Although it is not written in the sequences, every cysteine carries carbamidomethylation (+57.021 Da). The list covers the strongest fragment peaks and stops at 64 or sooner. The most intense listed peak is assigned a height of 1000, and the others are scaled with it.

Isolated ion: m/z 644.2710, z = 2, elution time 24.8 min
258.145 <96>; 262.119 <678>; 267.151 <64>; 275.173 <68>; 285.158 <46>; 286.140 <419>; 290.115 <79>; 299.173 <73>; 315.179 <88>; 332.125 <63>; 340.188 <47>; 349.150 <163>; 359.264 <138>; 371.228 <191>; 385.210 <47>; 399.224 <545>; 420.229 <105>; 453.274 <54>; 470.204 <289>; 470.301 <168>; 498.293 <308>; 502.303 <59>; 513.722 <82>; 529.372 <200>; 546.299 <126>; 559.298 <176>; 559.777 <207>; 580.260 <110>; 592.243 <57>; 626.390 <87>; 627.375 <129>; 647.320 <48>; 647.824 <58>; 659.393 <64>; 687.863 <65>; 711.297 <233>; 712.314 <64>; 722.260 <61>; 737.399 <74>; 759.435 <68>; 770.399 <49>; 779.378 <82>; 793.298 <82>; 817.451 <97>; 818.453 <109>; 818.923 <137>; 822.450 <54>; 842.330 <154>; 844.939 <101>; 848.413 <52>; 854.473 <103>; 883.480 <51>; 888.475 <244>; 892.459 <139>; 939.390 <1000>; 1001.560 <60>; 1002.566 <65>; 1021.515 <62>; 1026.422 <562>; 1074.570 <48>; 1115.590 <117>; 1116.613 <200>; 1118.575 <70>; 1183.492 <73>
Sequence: NFSPMMCMAAK (confidence 0.99)
Modified residues: only the fixed ones | Formula: C53H86N14O15S4 | Precursor error: -0.4 ppm | Explained intensity: 37% | Bonds covered: 6 of 10 | Species: Myxococcus xanthus | Precursor neutral mass: 1286.527 Da | Stretches of unproven order: N1-F2, M8-K11
Annotated peaks:
258.145 <96> <none>; 262.119 <678> <b2>; 267.151 <64> <none>; 275.173 <68> <none>; 285.158 <46> <none>; 286.140 <419> <none>; 290.115 <79> <none>; 299.173 <73> <none>; 315.179 <88> <none>; 332.125 <63> <b3-17>; 340.188 <47> <none>; 349.150 <163> <b3>; 359.264 <138> <none>; 371.228 <191> <none>; 385.210 <47> <none>; 399.224 <545> <none>; 420.229 <105> <y4>; 453.274 <54> <none>; 470.204 <289> <y8^2>; 470.301 <168> <none>; 498.293 <308> <none>; 502.303 <59> <none>; 513.722 <82> <y9^2>; 529.372 <200> <none>; 546.299 <126> <none>; 559.298 <176> <none>; 559.777 <207> <none>; 580.260 <110> <y5>; 592.243 <57> <none>; 626.390 <87> <none>; 627.375 <129> <none>; 647.320 <48> <none>; 647.824 <58> <none>; 659.393 <64> <none>; 687.863 <65> <none>; 711.297 <233> <y6>; 712.314 <64> <none>; 722.260 <61> <none>; 737.399 <74> <none>; 759.435 <68> <none>; 770.399 <49> <none>; 779.378 <82> <none>; 793.298 <82> <none>; 817.451 <97> <none>; 818.453 <109> <none>; 818.923 <137> <none>; 822.450 <54> <none>; 842.330 <154> <y7>; 844.939 <101> <none>; 848.413 <52> <none>; 854.473 <103> <none>; 883.480 <51> <none>; 888.475 <244> <none>; 892.459 <139> <none>; 939.390 <1000> <y8>; 1001.560 <60> <none>; 1002.566 <65> <none>; 1021.515 <62> <none>; 1026.422 <562> <y9>; 1074.570 <48> <none>; 1115.590 <117> <none>; 1116.613 <200> <none>; 1118.575 <70> <none>; 1183.492 <73> <none>

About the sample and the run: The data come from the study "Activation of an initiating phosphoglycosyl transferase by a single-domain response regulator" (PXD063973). organism=Myxococcus xanthus DK 1622. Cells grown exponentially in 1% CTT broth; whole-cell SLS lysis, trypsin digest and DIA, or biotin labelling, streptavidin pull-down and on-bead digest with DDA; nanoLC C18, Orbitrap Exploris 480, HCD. Sample conditions: strain: DK1622 background; material: cells. Protease for the digest: trypsin. Fragmentation: HCD; instrument: Orbitrap Exploris 480.